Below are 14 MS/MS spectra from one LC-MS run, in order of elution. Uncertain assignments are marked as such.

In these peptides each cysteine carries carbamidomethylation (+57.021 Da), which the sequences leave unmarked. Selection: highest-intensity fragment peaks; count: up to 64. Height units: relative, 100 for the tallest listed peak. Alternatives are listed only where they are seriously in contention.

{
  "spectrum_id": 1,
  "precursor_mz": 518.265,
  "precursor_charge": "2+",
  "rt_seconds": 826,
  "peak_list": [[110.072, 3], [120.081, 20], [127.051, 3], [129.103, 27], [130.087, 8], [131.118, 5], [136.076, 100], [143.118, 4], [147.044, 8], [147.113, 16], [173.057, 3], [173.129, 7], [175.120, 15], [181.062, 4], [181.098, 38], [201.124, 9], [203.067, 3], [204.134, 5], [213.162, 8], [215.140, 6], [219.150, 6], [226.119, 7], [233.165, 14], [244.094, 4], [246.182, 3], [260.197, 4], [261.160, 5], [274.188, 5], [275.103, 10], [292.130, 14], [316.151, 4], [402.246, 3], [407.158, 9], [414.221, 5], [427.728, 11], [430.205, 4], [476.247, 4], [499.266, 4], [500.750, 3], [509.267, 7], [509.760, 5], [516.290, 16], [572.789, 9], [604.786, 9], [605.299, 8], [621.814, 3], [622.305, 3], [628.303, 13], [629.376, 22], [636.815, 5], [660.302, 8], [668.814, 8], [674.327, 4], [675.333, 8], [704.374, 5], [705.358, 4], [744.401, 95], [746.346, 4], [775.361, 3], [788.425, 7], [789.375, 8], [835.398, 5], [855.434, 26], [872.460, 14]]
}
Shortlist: none found

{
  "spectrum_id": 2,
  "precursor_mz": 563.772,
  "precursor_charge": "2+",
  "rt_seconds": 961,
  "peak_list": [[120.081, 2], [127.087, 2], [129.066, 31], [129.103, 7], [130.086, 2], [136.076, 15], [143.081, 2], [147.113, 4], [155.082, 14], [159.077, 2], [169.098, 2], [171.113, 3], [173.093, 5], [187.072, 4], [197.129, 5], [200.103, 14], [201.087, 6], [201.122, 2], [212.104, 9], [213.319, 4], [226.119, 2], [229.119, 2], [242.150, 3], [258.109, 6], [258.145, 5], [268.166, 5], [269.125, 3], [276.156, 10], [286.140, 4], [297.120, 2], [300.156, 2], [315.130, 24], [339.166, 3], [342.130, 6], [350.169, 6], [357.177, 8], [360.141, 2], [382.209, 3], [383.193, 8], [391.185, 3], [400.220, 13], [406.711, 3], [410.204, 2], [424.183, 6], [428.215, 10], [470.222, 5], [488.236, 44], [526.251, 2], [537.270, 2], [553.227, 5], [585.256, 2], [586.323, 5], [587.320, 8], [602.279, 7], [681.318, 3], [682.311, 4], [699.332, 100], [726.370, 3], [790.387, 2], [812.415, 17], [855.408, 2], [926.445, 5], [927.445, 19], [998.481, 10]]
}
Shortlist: {"QADINSTSYK": 0.60, "none of these": 0.40}
Fragment ions: 147.113 y1, 699.332 y6, 350.169 y6 2+, 812.415 y7, 406.711 y7 2+, 927.445 y8, 998.481 y9, 200.103 b2, 315.130 b3, 428.215 b4, 129.103 y1-H2O, 130.086 y1-NH3, 681.318 y6-H2O, 682.311 y6-NH3, 297.120 b3-H2O, 410.204 b4-H2O, 400.220 a4, 159.077 internal AD-CO, 187.072 internal AD, 201.122 internal DI-CO, 229.119 internal DI, 300.156 internal ADI, 136.076 Y immonium

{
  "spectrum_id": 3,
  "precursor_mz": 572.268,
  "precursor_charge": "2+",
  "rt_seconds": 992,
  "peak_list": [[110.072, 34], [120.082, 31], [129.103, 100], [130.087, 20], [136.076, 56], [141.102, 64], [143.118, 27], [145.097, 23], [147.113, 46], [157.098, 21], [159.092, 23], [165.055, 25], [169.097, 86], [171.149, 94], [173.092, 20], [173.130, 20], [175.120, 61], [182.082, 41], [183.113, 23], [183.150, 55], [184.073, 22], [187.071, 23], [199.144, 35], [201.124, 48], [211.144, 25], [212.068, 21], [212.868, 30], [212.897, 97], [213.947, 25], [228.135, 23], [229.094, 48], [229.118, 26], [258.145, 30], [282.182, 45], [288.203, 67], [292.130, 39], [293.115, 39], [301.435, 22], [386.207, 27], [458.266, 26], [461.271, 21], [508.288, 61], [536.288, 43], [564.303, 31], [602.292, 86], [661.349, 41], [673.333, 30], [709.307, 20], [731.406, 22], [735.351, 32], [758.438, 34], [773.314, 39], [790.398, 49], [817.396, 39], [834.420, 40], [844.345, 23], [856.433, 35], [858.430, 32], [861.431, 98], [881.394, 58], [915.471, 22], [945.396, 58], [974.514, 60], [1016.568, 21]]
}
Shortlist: {"VVTAGM[+15.9949]SFCR": 0.80, "none of these": 0.20}
Fragment ions: 175.120 y1, 773.314 y6, 844.345 y7, 945.396 y8, 199.144 b2, 709.307 y6-CH4SO, 881.394 y8-CH4SO, 282.182 b3-H2O, 171.149 a2, 120.082 F immonium

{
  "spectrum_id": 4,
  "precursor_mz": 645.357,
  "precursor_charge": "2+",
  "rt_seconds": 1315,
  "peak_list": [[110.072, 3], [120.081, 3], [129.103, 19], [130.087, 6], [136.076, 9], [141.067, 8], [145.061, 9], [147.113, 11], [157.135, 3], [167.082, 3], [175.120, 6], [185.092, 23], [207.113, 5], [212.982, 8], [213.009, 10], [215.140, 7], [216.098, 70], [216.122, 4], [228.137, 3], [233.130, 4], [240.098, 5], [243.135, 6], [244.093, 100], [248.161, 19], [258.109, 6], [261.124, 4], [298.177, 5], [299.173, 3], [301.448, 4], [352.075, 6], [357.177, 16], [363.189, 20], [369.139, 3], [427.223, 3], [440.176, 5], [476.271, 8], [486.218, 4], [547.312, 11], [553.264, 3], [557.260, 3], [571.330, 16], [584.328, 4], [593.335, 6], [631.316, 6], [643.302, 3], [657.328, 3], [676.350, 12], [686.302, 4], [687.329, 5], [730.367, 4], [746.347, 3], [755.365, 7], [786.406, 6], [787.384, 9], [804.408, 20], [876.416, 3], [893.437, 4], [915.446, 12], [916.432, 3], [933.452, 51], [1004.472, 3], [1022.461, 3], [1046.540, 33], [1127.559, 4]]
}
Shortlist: no peptide assigned

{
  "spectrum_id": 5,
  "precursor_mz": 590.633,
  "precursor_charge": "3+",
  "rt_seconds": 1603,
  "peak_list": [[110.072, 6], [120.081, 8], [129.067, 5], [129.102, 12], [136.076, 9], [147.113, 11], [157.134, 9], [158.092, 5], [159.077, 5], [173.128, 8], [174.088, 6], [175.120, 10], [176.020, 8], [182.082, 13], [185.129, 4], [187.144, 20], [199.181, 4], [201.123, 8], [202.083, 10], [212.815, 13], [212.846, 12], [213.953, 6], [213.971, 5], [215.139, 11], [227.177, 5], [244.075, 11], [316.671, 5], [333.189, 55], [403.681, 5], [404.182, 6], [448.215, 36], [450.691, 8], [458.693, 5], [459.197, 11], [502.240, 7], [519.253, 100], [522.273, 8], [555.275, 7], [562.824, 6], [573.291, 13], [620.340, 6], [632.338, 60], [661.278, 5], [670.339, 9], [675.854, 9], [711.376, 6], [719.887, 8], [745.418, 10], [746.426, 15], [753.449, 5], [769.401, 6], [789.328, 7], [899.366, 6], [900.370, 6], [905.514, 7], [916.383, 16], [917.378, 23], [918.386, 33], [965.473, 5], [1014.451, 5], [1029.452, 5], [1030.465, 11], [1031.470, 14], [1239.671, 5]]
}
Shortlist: unassigned

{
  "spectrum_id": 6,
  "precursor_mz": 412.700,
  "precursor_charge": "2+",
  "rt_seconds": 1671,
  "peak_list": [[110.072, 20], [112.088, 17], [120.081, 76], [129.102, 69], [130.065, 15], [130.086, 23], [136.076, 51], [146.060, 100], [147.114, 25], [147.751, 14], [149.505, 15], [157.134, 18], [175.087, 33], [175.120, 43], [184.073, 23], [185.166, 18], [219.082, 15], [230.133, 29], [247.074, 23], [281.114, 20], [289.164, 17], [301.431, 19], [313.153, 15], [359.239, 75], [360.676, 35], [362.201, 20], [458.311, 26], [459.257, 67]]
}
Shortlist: unidentified

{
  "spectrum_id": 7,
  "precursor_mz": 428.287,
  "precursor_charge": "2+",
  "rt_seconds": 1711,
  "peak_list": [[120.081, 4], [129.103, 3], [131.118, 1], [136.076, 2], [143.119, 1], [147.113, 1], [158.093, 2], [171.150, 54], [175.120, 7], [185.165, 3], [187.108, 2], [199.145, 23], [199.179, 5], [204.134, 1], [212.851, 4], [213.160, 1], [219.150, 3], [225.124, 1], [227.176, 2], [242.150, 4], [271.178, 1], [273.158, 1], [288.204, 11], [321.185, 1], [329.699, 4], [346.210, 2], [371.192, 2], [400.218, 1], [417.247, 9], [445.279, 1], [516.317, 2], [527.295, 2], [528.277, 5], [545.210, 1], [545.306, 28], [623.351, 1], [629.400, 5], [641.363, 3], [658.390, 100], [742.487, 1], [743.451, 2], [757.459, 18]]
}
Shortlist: {"LLLDILR": 0.75, "IIVLEIR": 0.15, "ILLAVAQK": 0.05}
The fragments do not clearly separate these candidates.
Fragment ions, taking the likeliest candidate: 175.120 y1, 288.204 y2, 516.317 y4, 629.400 y5, 742.487 y6, 227.176 b2, 158.093 y1-NH3, 271.178 y2-NH3, 199.179 a2

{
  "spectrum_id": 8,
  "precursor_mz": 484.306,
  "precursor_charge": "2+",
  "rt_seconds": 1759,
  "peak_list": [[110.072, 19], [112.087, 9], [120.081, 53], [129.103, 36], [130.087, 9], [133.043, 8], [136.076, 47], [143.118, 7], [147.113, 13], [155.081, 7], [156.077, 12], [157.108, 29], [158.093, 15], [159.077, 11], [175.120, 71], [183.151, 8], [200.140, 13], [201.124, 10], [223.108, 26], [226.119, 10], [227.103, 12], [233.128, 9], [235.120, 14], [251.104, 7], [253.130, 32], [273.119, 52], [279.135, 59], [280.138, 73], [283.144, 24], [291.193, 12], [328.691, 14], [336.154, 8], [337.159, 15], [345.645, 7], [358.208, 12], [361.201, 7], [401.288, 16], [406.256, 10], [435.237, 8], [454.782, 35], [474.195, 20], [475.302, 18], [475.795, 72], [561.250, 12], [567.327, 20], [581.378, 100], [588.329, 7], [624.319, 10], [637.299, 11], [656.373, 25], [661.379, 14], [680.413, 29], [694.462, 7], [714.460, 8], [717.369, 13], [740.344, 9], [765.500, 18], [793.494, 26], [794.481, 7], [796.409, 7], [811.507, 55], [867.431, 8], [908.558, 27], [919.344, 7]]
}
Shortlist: {"RPIAELLR": 0.80, "none of these": 0.20}
Fragment ions: 175.120 y1, 401.288 y3, 714.460 y6, 811.507 y7, 406.256 y7 2+, 567.327 b5, 680.413 b6, 793.494 b7, 157.108 y1-H2O, 158.093 y1-NH3, 794.481 y7-NH3, 765.500 a7, 475.302 precursor-H2O 2+, 475.795 precursor-NH3 2+, 112.087 R-NH3 immonium

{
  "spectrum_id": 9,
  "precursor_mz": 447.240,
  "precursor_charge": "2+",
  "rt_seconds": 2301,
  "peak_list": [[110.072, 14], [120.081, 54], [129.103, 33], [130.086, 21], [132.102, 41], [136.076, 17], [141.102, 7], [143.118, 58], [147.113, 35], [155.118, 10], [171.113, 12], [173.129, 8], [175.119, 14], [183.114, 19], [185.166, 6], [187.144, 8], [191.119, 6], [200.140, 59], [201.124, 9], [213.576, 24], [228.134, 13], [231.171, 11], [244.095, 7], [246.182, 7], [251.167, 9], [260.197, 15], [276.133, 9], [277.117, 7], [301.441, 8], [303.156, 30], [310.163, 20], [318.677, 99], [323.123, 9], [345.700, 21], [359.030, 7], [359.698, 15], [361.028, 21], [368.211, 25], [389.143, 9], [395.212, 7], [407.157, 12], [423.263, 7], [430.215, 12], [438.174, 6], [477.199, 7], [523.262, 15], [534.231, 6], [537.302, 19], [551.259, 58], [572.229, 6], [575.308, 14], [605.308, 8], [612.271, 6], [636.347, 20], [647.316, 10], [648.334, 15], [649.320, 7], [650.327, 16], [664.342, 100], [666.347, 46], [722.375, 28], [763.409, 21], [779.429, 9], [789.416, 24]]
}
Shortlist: {"NLENYLK": 0.98}
Elemental formula: C40H64N10O13
Calculated mass: 892.4654 Da
Fragment ions: 147.113 y1, 260.197 y2, 423.263 y3, 537.302 y4, 666.347 y5, 779.429 y6, 228.134 b2, 129.103 y1-H2O, 130.086 y1-NH3, 648.334 y5-H2O, 649.320 y5-NH3, 200.140 a2, 389.143 internal ENY-H2O, 407.157 internal ENY, 136.076 Y immonium

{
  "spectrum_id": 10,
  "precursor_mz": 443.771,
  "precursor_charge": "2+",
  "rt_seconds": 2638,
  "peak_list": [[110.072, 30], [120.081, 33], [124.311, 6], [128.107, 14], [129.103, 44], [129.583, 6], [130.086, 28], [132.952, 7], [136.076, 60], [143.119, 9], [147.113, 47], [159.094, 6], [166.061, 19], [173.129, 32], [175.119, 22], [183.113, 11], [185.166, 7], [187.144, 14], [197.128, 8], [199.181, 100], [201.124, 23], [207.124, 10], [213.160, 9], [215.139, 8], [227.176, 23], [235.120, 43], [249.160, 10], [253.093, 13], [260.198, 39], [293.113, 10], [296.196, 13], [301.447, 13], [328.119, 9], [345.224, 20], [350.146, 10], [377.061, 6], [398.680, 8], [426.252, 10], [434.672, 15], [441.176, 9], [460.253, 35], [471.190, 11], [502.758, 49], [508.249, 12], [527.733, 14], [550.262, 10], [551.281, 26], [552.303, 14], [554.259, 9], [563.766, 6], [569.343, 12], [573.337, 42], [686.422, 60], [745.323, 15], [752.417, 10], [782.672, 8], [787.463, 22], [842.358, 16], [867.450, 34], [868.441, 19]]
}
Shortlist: {"VTLLDVAR": 0.98}
Elemental formula: C39H71N11O12
Calculated mass: 885.5284 Da
Fragment ions: 175.119 y1, 345.224 y3, 460.253 y4, 573.337 y5, 686.422 y6, 787.463 y7, 201.124 b2, 183.113 b2-H2O, 296.196 b3-H2O, 173.129 a2

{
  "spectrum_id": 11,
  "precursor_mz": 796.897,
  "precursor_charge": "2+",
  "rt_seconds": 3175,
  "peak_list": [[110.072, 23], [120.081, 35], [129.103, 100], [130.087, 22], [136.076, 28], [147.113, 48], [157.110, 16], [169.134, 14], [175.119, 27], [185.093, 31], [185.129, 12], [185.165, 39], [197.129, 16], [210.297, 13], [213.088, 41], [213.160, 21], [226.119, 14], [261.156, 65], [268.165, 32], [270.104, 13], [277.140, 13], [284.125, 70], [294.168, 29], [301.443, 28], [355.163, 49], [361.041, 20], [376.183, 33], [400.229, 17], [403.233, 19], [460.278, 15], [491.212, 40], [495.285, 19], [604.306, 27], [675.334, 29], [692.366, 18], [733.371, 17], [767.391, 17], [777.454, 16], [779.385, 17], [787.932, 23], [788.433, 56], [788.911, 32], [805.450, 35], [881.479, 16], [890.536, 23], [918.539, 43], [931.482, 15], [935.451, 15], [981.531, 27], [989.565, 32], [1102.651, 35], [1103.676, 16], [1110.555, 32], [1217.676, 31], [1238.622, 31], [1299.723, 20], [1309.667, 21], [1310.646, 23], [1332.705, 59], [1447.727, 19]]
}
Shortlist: {"DPAAQETLYQEVTK": 0.90}
Elemental formula: C69H109N17O26
Calculated mass: 1591.7730 Da
Fragment ions: 147.113 y1, 767.391 y6, 981.531 y8, 1110.555 y9, 1238.622 y10, 1309.667 y11, 213.088 b2, 284.125 b3, 355.163 b4, 129.103 y1-H2O, 130.087 y1-NH3, 185.093 a2, 136.076 Y immonium
Further peaks fit a co-eluting peptide: RHPMGLIIALDDNK/2 at m/z 796.93, with 261.156 y2, 294.168 b2, 376.183 y3, 491.212 y4, 675.334 y6, 692.366 b6, 805.450 b7, 918.539 b8, 1102.651 b10, 1332.705 b12

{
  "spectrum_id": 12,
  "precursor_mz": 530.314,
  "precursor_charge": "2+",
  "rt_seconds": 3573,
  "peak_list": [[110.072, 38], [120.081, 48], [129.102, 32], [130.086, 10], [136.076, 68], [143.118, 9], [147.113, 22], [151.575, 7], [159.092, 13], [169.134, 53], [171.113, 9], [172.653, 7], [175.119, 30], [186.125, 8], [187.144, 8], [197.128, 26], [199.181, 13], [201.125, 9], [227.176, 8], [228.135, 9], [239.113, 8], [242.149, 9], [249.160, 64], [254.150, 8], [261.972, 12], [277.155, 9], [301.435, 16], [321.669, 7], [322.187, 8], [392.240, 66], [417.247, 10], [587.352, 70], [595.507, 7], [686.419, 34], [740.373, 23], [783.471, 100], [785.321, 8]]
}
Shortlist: {"YIPVGLLER": 0.85, "none of these": 0.15}
Elemental formula: C50H82N12O13
Calculated mass: 1058.6124 Da
Fragment ions: 175.119 y1, 417.247 y3, 587.352 y5, 686.419 y6, 783.471 y7, 392.240 y7 2+, 277.155 b2, 249.160 a2, 143.118 internal GL-CO, 169.134 internal PV-CO, 171.113 internal GL, 197.128 internal PV, 199.181 internal LL-CO, 227.176 internal LL, 254.150 internal PVG, 136.076 Y immonium

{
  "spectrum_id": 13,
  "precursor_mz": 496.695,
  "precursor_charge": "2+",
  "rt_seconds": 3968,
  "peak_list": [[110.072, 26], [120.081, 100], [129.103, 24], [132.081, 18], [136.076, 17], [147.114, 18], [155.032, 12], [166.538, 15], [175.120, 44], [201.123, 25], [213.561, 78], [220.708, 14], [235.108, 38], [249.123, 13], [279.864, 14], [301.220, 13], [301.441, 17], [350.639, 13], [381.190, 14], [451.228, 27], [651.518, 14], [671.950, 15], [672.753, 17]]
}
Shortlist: no reliable match

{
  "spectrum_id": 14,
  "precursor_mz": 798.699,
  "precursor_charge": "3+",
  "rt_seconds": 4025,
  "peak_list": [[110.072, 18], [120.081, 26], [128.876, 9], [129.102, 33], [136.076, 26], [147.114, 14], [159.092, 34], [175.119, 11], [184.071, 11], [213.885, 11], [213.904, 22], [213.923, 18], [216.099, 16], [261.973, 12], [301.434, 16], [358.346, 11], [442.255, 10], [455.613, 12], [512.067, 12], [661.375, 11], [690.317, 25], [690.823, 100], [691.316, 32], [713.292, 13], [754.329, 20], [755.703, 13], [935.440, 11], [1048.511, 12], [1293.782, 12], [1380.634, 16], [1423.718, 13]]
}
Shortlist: unassigned

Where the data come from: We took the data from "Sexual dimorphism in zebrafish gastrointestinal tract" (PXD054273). Organism(s): Danio rerio. The sample: material: gastrointestinal tract. Proteins were cut into peptides with trypsin. Recorded with HCD fragmentation (instrument: Q Exactive HF).